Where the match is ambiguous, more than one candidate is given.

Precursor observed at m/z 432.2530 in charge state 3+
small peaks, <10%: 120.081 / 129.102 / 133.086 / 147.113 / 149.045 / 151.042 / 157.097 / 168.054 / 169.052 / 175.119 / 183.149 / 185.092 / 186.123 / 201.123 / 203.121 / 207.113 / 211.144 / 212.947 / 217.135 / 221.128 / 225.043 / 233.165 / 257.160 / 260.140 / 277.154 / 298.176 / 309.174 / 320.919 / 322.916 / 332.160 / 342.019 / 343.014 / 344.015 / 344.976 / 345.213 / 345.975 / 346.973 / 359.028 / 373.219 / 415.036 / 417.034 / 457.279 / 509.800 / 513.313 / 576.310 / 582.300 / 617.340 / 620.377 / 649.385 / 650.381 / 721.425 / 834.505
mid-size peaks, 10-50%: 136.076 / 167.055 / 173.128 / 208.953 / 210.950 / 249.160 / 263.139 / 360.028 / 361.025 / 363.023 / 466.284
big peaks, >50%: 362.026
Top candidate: YISPLTFKPTK (near certain, 99%)
PTMs: none | Calculated mass: 1293.7333 Da | Error: +3.0 ppm | Share of listed intensity explained: 22% | Bonds covered: 7 of 10 | Protein's organism: Phaffia rhodozyma | Neutral mass: 1293.737 Da
Annotation:
| m/z | ion |
|---|---|
| 120.081 | Imm-F |
| 129.102 | y1-18 |
| 136.076 | Imm-Y |
| 147.113 | y1 |
| 249.160 | a2 |
| 277.154 | b2 |
| 298.176 | internal ISP |
| 345.213 | y3 |
| 457.279 | y8-18^2 |
| 466.284 | y8^2 |
| 509.800 | y9^2 |
| 620.377 | y5 |
| 721.425 | y6 |
| 834.505 | y7 |

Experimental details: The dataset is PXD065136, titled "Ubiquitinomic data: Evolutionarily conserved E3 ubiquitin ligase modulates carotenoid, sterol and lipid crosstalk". This sample is of Phaffia rhodozyma origin. Sample details: strain: CBS 6938; material: cells; time: 12 h culture; extract: K-ε-GG ubiquitin remnant peptide enrichment. The proteins underwent trypsin digestion. Note that the data were acquired on Q Exactive HF-X with HCD fragmentation.